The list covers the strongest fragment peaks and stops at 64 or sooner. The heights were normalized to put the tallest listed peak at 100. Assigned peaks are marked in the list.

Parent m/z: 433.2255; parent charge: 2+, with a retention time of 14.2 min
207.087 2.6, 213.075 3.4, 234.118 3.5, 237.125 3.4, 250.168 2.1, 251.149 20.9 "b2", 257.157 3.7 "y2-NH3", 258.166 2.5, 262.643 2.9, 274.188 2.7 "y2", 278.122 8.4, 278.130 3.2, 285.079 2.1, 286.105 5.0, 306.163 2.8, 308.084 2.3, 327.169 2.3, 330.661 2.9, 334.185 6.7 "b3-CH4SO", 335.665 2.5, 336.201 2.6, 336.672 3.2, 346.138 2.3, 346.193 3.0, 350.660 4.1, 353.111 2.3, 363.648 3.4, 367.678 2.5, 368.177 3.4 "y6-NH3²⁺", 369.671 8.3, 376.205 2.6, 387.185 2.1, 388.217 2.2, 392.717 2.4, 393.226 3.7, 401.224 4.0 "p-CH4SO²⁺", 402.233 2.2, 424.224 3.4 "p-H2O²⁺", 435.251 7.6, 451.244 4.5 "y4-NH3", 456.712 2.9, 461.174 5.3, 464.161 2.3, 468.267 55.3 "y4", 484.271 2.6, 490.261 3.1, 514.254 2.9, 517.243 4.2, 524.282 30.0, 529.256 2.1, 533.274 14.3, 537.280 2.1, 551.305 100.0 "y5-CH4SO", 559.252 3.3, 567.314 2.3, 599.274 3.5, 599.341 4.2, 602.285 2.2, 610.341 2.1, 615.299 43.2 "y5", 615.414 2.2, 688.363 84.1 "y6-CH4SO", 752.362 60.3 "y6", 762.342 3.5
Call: IHM[Oxidation]GHVR, 0.98
Mods: oxidation on M3 | Formula: C36H60N14O9S | Theoretical neutral mass: 864.4388 Da | Precursor mass error: -2.8 ppm | Bond coverage: 4 of 6 | Organism: Caulobacter vibrioides | Residues the ladder does not order: G4-H5, V6-R7

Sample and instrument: The sample was obtained from Caulobacter vibrioides NA1000. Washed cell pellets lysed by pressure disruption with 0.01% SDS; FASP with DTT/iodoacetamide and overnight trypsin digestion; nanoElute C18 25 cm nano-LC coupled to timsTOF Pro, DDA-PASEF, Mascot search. Sample details: strain: NA1000; material: whole cells. Peptides were produced with trypsin as the protease. Instrument used: timsTOF Pro.